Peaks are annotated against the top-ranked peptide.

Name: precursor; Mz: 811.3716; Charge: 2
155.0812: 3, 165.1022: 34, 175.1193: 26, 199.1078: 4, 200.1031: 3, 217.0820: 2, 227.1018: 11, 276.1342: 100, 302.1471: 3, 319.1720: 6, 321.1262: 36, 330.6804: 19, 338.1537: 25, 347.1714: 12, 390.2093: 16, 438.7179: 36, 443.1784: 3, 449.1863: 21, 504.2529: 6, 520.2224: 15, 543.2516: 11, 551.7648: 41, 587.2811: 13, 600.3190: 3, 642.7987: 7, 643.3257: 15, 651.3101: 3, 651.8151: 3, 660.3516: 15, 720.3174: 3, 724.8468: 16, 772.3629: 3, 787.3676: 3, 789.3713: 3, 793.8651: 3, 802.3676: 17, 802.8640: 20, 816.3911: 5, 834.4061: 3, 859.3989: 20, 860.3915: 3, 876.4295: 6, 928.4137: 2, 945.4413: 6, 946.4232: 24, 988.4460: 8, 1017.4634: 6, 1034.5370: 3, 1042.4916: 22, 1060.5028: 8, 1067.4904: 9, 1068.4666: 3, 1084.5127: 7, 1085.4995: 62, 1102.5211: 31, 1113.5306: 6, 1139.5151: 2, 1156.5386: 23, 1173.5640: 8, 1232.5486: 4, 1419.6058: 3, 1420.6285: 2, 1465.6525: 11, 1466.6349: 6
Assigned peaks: 276.13 int(FQ), 1085.50 y11-NH3, 551.76 y11 2+, 321.13 b2, 438.72 y9 2+, 1102.52 y11, 175.12 y1, 1156.54 y12-NH3, 449.19 b3, 802.86 parent-NH3 2+, 859.40 y9-NH3, 330.68 y7 2+, 802.37 parent-H2O 2+, 390.21 y4, 724.85 y14 2+, 520.22 b4, 660.35 y7, 643.33 y7-NH3, 587.28 y12 2+, 347.17 int(FQA), 227.10 int(PE), 543.25 y11-NH3 2+, 1173.56 y12, 988.45 y10-NH3, 642.80 y13-NH3 2+, 1084.51 y11-H2O, 319.17 y3, 876.43 y9, 199.11 int(PE-CO), 1232.55 b11, 651.82 y13 2+ isotope, 772.36 y8-NH3, 651.31 y13 2+, 200.10 int(QA), 443.18 int(PESE), 302.15 y3-NH3, 217.08 int(ES)
Likeliest peptide: [+42.0106]-MFQAPESEGGRAGSR [almost certain]
Mods: acetylation on the N-terminus | Chemical formula: C66H104N22O24S | Mass error: -1.7 ppm | Intensity explained: 76% | Cleavages seen: 9 of 14 | Source protein: Jupiter microtubule associated homolog 2 (JPT2, A0A9L0THN8) | Location: 30-44 | Taxon: Equus caballus | Measured neutral mass: 1620.729 Da | Residues whose order the peaks leave open: P5-E6, S7-E8, G9-R11, G13-S14

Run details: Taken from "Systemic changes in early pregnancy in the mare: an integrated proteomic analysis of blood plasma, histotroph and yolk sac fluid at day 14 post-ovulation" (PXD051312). The analysed material came from Equus caballus. Digestion enzyme: trypsin. Note that fragmentation was by HCD.